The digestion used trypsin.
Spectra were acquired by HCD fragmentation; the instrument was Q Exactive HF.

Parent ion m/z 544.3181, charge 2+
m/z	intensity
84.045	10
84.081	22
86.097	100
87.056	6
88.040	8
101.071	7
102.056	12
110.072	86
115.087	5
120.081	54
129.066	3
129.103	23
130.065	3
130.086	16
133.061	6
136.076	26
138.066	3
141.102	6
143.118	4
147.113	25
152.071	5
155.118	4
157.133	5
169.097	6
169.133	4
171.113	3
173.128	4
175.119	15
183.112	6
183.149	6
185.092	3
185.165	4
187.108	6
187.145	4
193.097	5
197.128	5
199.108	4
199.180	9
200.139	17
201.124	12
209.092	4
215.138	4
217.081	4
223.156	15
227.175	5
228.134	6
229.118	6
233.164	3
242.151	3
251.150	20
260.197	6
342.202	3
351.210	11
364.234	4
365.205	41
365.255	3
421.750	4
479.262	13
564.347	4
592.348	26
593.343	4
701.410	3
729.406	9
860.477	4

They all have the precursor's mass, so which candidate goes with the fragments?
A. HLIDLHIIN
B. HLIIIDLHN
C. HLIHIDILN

A, namely HLIDLHIIN. b and y ions matched in the spectrum: 8 for A, 3 for B and 6 for C.

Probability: 99%
Fragment annotation: 86.097 = Imm-L/I; 87.056 = Imm-N; 88.040 = Imm-D; 110.072 = Imm-H; 133.061 = y1; 199.180 = internal LI-CO; 223.156 = a2; 227.175 = internal LI; 228.134 = y2-H2O; 229.118 = y2-NH3; 251.150 = b2; 342.202 = y3-NH3; 364.234 = b3; 365.205 = b6++; 421.750 = b7++; 479.262 = b4; 564.347 = a5; 592.348 = b5; 701.410 = a6; 729.406 = b6